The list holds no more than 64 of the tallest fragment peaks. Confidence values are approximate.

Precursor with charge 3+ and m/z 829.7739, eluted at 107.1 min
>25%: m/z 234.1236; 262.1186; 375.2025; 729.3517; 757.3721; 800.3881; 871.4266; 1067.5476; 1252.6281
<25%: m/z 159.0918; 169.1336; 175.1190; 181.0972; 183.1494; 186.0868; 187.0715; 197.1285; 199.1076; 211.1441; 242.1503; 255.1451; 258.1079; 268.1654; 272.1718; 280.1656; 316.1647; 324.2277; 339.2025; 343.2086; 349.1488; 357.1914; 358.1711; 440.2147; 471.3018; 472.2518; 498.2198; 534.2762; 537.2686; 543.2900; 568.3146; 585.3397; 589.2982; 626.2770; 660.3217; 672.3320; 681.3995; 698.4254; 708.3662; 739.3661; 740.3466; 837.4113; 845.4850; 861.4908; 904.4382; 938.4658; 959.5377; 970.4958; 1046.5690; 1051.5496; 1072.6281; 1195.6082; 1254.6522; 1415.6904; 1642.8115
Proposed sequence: NFLPILFNLYGQPVAAGEAEAPR
Estimated probability: 0.99
Modified residues: none
Error: +1.6 ppm
Matched intensity: 76%
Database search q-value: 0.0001
Observed mass: 2486.300 Da
Order taken from the database: N1-F2, A19-E20
Annotated peaks:
* 175.1190 = y1
* 272.1718 = y2
* 343.2086 = y3
* 543.2900 = y5
* 672.3320 = y6
* 729.3517 = y7
* 800.3881 = y8
* 871.4266 = y9
* 970.4958 = y10
* 1067.5476 = y11
* 534.2762 = y11(2+)
* 1195.6082 = y12
* 1252.6281 = y13
* 1415.6904 = y14
* 1642.8115 = y16
* 262.1186 = b2
* 375.2025 = b3
* 472.2518 = b4
* 585.3397 = b5
* 698.4254 = b6
* 845.4850 = b7
* 959.5377 = b8
* 1072.6281 = b9
* 255.1451 = y2-17
* 589.2982 = y12-18(2+)
* 357.1914 = b3-18
* 568.3146 = b5-17
* 681.3995 = b6-17
* 234.1236 = a2
* 169.1336 = int(PV-28)
* 183.1494 = int(LP-28)
* 186.0868 = int(GQ)
* 187.0715 = int(GE)
* 197.1285 = int(PV)
* 211.1441 = int(LP)
* 242.1503 = int(VAA)
* 258.1079 = int(AGE)
* 268.1654 = int(PVA)
* 324.2277 = int(LPI)
* 339.2025 = int(PVAA)
* 349.1488 = int(YGQ)

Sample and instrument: The material is from Rattus norvegicus. Enzyme used for proteolysis: trypsin. Which instrument and fragmentation? Q Exactive and HCD.